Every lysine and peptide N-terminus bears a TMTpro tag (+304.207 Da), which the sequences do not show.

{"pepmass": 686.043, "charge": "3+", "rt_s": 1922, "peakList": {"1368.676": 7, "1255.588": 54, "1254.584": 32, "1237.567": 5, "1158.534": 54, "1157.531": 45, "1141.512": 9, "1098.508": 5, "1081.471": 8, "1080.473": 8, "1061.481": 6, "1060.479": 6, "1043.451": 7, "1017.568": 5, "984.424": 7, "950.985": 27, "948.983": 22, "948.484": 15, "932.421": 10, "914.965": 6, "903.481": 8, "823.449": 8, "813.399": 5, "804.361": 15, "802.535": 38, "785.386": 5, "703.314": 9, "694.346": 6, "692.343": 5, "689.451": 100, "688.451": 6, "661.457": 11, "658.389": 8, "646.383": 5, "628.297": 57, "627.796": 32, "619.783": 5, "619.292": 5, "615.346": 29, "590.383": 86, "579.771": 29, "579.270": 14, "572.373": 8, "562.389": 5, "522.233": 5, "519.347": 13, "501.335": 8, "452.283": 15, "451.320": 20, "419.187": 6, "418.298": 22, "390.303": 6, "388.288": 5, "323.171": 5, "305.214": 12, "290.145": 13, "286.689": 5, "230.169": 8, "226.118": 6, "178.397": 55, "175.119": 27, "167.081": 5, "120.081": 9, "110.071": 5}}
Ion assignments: y1 +R at 175.119, y2 +D at 290.145, y3 +E at 419.187, y5 +HF at 703.314, y6 +T at 804.361, y7 +Q at 932.421, y8 +Q at 1060.479, y9 +P at 1157.531, y9(2+) at 579.270, y10 +P at 1254.584, y10(2+) at 627.796, b1 +I at 418.298, b2 +T at 519.347, b3 +A at 590.383, b4 +V at 689.451, b5 +L at 802.535, y8-NH3 at 1043.451, y8-NH3(2+) at 522.233, y10-NH3 at 1237.567, b2-H2O at 501.335, b3-H2O at 572.373, a1 at 390.303, a3 at 562.389, a4 at 661.457, internal-PQ at 226.118, internal-PPQ at 323.171, H immonium at 110.071, F immonium at 120.081, whole tag at 305.214, y8 isotope at 1061.481, y9 isotope at 1158.534
Top candidate: ITAVLPPQQTHFEDR (0.99)
Molecular formula: C86[13C]7H147N23[15N]2O27
Share of listed intensity explained: 57%
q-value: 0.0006
Protein: U3 small nucleolar ribonucleoprotein protein LCP5 (LCP5, P40079)
Protein positions: 213-227
Protein's organism: Saccharomyces cerevisiae

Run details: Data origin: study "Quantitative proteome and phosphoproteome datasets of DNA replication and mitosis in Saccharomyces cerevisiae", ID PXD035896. Species of origin: Saccharomyces cerevisiae. The study profiles proteome and phosphoproteome changes during S-phase progression and mitotic arrest in budding yeast. Triplicate cultures were synchronized in G1 with alpha factor and released into fresh medium (harvested at 30 and 40 min, early and late S-phase) or into nocodazole (harvested at 90 min, mitotic arrest). Samples were multiplexed with TMT isobaric tags. The protease here was trypsin. The data were collected using HCD fragmentation.